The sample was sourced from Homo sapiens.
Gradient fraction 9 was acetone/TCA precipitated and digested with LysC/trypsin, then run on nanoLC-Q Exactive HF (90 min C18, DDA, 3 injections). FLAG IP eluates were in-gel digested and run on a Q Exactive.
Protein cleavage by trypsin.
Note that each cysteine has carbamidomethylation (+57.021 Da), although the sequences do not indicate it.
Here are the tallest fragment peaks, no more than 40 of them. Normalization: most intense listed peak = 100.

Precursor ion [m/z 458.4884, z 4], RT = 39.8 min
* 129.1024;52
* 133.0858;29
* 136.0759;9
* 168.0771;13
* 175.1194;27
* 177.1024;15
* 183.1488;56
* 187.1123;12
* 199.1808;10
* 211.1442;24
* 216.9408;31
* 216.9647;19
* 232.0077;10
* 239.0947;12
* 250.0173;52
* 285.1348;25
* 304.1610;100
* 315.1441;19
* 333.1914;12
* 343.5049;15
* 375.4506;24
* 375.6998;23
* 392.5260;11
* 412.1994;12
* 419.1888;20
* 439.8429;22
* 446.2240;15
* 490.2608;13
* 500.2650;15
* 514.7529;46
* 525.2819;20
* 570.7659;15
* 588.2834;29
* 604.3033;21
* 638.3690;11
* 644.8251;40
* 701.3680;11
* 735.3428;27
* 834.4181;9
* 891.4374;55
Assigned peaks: 175.1194 (y1 +R) | 304.1610 (y2 +E) | 419.1888 (y3 +D) | 604.3033 (y5 +GK) | 735.3428 (y6 +M) | 834.4181 (y7 +V) | 891.4374 (y8 +G) | 446.2240 (y8++) | 514.7529 (y9++ +H) | 343.5049 (y9+++) | 588.2834 (y10++ +F) | 392.5260 (y10+++) | 644.8251 (y11++ +I) | 701.3680 (y12++ +I) | 500.2650 (y13+++ +P) | 375.4506 (y13++++) | 168.0771 (b2-H2O) | 315.1441 (b3-H2O) | 412.1994 (b4-H2O) | 525.2819 (b5-H2O) | 638.3690 (b6-H2O) | 490.2608 (b9-H2O++) | 183.1488 (int PI-CO) | 211.1442 (int PI) | 285.1348 (int FH) | 375.6998 (y13++++ M+1)
Sequence: QGFPIIFHGVMGKDER
Est. probability: 0.99
Modified residues: none | Mass error: -0.1 ppm | Explained intensity: 69% | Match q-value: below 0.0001 | Observed mass: 1829.924 Da